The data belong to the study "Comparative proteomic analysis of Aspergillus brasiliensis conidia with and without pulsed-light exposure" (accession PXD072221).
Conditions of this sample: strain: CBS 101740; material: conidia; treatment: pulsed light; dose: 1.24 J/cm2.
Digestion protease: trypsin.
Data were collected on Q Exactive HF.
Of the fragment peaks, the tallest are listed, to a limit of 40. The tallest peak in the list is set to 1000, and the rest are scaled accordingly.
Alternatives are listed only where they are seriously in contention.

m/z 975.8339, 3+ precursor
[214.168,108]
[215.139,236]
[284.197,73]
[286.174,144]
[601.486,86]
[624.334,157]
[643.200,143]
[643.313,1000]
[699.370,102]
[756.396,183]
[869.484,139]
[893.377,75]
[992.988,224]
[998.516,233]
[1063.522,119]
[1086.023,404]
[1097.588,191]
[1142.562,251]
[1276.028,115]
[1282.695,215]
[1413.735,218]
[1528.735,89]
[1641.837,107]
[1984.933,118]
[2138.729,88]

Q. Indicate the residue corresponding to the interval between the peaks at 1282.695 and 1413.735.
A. The residue mass of methionine (M) is 131.040, which matches the gap of 131.040.

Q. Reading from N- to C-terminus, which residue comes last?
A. Arginine, symbol R.

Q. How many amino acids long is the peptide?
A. 27 amino acid residues.

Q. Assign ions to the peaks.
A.
* 215.14 = b2
* 284.20 = internal GLI
* 286.17 = b3
* 624.33 = b7-H2O
* 643.31 = y5
* 756.40 = y6
* 869.48 = y7
* 992.99 = y18++
* 998.52 = b10
* 1086.02 = y19++
* 1097.59 = y9
* 1142.56 = y20++
* 1282.70 = y11
* 1413.74 = y12
* 1641.84 = y14
* 1984.93 = y18

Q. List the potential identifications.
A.
  TIAADGLIWGDNGEVMGKVELIPQNER	99%

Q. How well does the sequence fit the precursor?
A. Calculation gives m/z 975.8307, hence an error of +3.3 ppm.

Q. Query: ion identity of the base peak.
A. m/z 643.313, ion y5, the last 5 residues (PQNER), charge 1+.

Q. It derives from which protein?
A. DUF6987 domain-containing protein (ASPBRDRAFT_130294, A0A1L9UDQ2), residues 500 to 526.